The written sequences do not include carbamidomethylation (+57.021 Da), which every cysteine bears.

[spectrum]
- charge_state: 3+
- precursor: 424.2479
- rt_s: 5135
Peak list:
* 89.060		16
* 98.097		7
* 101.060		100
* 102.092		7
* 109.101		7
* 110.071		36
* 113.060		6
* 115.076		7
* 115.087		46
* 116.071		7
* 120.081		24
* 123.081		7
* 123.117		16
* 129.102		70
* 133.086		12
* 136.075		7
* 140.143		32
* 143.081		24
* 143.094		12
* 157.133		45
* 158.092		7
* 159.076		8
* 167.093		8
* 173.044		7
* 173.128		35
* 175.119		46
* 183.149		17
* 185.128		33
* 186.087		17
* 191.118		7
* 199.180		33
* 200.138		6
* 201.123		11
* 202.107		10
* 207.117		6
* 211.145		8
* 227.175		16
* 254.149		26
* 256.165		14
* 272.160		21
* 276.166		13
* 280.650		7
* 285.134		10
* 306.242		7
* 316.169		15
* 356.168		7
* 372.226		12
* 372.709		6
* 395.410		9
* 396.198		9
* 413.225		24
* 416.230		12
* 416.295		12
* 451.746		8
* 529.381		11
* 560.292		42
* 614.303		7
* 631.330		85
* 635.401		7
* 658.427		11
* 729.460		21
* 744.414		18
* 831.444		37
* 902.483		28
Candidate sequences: {"AAILASIAFHTR": "99%"}
Calculated monoisotopic mass: 1269.7194 Da
Bond coverage: 10 of 11
Measured neutral mass: 1269.722 Da
Residues the ladder does not order: none
Fragment ions:
110.071 immonium H
115.087 a2
120.081 immonium F
143.081 b2
157.133 internal AI-CO
158.092 y1-NH3
159.076 internal AS
173.128 internal SI-CO
175.119 y1
185.128 internal AI
199.180 internal IL-CO
201.123 internal SI
207.117 y3^2+
227.175 internal IL
254.149 internal LAS-H2O
256.165 b3
272.160 internal LAS
276.166 y2
280.650 y4^2+
285.134 internal FH
316.169 y5^2+
372.709 y6^2+
396.198 y3-NH3
413.225 y3
416.230 y7^2+
451.746 y8^2+
560.292 y4
614.303 y5-NH3
631.330 y5
744.414 y6
831.444 y7
902.483 y8

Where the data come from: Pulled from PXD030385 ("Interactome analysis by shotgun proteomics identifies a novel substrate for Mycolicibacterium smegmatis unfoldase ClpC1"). The sample material stems from Mycolicibacterium smegmatis MC2 155. The sample: strain: MC2155; treatment: anti-FLAG co-immunoprecipitation. enzyme=trypsin. Recorded on Q Exactive.